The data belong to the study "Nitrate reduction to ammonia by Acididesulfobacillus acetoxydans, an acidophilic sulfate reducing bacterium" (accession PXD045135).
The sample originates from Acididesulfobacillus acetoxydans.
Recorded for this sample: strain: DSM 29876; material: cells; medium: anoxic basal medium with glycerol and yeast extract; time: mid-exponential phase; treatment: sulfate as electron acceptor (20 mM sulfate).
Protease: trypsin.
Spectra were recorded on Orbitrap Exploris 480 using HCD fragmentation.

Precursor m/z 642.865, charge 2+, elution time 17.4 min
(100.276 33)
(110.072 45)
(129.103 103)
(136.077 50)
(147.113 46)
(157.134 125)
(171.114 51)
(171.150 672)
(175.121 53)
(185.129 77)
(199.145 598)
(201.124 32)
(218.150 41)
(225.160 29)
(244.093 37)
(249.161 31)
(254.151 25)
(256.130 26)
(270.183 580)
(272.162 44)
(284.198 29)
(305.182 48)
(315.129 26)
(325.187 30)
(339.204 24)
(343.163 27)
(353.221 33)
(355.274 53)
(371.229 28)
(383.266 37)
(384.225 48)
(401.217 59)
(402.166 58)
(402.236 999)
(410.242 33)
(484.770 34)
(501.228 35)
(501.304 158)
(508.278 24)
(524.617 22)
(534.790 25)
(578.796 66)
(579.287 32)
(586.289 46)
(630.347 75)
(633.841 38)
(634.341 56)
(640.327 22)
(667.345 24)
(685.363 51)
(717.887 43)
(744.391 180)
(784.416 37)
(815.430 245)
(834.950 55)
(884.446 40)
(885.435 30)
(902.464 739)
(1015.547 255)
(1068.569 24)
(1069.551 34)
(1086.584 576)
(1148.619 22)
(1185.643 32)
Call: VVALSANEVPSAK
Estimated confidence: 99%
Elemental formula: C56H97N15O19; Protein match: Phosphate acetyltransferase (DEACI_0827, A0A8S0WQP3); Residues: 175-187; Protein's organism: Acididesulfobacillus acetoxydans; Precursor neutral mass: 1283.715 Da
Fragment annotation: 129.103 y1-18 | 147.113 y1 | 157.134 internal AL-28 | 171.114 internal VA | 171.150 a2 | 185.129 internal AL | 199.145 b2 | 201.124 y2-17 | 218.150 y2 | 244.093 internal NE | 254.151 internal ALS-18 | 256.130 internal PSA | 270.183 b3 | 272.162 internal ALS | 284.198 internal VAL | 305.182 y3 | 315.129 internal ANE | 343.163 internal NEV | 355.274 a4 | 371.229 internal VALS | 383.266 b4 | 384.225 y4-18 | 402.166 internal SANE | 402.236 y4 | 501.304 y5 | 508.278 y10(2+) | 534.790 y11-18(2+) | 630.347 y6 | 744.391 y7 | 784.416 b8 | 815.430 y8 | 884.446 y9-18 | 885.435 y9-17 | 902.464 y9 | 1015.547 y10 | 1068.569 y11-18 | 1069.551 y11-17 | 1086.584 y11 | 1185.643 y12